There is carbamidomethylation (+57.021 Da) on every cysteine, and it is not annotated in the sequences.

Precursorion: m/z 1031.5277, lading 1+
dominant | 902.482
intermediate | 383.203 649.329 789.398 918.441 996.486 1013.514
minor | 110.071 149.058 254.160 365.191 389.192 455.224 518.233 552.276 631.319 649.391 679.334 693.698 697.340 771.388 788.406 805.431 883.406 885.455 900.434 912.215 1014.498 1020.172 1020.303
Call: EPRPPHGEL (0.99)
Formula: C45H70N14O14
Calculated mass: 1030.5196 Da
Precursor error: +0.8 ppm
Explained intensity: 84%
Backbone bonds with an ion: 7 of 8
Protein match: Thymidylate synthase (TYMS, P04818)
Residues: 23-31
Organism: Homo sapiens
Observed mass: 1030.520 Da
Interpreted peaks: y4 = 455.224 | y5 = 552.276 | y6 = 649.329 | y7 = 805.431 | y8 = 902.482 | b3 = 383.203 | b7 = 771.388 | b8 = 900.434 | y6-H2O = 631.319 | y7-NH3 = 788.406 | y8-NH3 = 885.455 | b6-NH3 = 697.340 | b8-NH3 = 883.406 | precursor-H2O = 1013.514 | precursor-NH3 = 1014.498 | int. PR = 254.160 | int. PPHG = 389.192 | int. PPHGE = 518.233 | imm H = 110.071

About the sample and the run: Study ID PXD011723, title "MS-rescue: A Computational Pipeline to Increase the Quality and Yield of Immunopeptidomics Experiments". Source organism: Homo sapiens. Sample conditions: strain: Jurkat; material: cells; health: T-cell acute lymphoblastic leukemia; treatment: lysis with Triton X-100; dose: 0.113% (w/v); detergent concentration: high relative to critical micelle concentration; extract: HLA class I immunoprecipitation (W6/32); fraction: pooled odd fractions. There was no protease digestion in this experiment. Run on Orbitrap Fusion Lumos.